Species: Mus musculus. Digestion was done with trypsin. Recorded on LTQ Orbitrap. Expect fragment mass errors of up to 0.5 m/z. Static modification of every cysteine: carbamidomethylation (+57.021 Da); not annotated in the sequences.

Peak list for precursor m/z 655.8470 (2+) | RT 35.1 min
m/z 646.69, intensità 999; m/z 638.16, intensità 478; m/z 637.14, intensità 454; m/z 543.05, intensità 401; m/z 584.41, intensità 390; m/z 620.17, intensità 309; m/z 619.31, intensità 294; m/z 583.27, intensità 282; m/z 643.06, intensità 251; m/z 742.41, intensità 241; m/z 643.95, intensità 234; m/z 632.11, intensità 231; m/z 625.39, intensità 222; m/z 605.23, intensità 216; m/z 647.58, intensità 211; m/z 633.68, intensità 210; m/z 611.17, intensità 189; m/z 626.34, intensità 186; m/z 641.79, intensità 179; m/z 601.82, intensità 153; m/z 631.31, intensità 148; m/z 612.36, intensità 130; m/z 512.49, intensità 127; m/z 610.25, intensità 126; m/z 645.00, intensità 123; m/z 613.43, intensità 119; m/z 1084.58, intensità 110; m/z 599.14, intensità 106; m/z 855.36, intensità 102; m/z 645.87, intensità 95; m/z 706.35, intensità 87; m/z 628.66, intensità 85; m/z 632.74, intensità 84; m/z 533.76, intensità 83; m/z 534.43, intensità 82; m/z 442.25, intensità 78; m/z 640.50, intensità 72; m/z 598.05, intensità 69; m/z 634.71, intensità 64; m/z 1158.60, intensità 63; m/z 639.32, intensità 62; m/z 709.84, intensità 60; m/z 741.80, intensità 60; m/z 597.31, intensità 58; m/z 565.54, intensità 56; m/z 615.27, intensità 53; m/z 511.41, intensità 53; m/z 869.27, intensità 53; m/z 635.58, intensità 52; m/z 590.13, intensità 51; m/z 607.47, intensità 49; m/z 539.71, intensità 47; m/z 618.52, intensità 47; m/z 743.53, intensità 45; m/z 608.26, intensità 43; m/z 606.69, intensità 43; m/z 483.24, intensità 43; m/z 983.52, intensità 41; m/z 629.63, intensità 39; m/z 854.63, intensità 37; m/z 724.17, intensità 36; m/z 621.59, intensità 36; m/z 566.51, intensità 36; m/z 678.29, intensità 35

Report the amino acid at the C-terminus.
Lysine [K].

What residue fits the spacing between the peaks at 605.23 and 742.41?
The gap equals 137.18 and corresponds to histidine (H), which has a residue mass of 137.06.

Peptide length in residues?
10 residues.

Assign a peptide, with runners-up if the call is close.
1) LLTQLHYCEK[+6.0201] (prob. 0.99)

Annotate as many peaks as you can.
[(442.25, "y3"), (543.05, "y8²⁺"), (605.23, "y4"), (646.69, "p-H2O²⁺"), (706.35, "b6"), (724.17, "y5-H2O"), (742.41, "y5"), (743.53, "y5 iso1"), (855.36, "y6"), (983.52, "y7"), (1084.58, "y8"), (1158.60, "b9")]

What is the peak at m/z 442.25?
What appears at m/z 442.25 is y3, namely the last 3 residues (CEK), charge 1+.

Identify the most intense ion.
That's p-H2O²⁺ at m/z 646.69, in other words the whole peptide after loss of water.

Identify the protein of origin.
Histidine--tRNA ligase, mitochondrial (Hars2, Q99KK9), residues 448 to 457.

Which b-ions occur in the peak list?
b6 and b9.